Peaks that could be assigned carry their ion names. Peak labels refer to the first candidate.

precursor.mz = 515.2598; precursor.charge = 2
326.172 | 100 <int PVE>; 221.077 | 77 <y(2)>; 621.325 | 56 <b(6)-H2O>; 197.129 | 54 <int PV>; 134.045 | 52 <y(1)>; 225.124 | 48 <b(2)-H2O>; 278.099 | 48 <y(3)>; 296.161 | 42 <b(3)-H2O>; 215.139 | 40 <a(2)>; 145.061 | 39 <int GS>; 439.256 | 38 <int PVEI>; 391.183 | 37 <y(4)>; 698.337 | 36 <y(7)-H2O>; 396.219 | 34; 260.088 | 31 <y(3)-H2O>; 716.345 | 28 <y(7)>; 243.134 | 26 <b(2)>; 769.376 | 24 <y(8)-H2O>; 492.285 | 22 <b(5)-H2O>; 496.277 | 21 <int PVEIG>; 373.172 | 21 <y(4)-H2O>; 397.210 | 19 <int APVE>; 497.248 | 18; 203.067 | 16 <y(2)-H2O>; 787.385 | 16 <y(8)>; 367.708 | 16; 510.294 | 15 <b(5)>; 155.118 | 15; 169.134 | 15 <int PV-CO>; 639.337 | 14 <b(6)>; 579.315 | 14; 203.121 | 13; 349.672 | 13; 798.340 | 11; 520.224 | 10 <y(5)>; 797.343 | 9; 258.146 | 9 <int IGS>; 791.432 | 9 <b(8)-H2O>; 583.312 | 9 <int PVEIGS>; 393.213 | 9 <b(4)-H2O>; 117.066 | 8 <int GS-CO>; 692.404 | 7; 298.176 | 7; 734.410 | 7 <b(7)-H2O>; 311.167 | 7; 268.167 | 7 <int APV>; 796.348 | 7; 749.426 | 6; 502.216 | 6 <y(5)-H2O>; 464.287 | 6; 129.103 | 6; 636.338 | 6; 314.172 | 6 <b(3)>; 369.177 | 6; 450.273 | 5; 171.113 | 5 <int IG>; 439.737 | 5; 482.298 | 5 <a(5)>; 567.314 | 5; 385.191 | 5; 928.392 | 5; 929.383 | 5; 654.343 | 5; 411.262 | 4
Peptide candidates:
1. (ac)-SIAPVEIGSD (confidence 99%)
Formula: C44H72N10O18 | Calculated mass: 1028.5026 Da | Bonds covered: 7 of 9 | Taxon: Homo sapiens | Order not fixed by the main ion series: S1-I2, P4-V5

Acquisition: The sample comes from Homo sapiens. Dissociation method: HCD.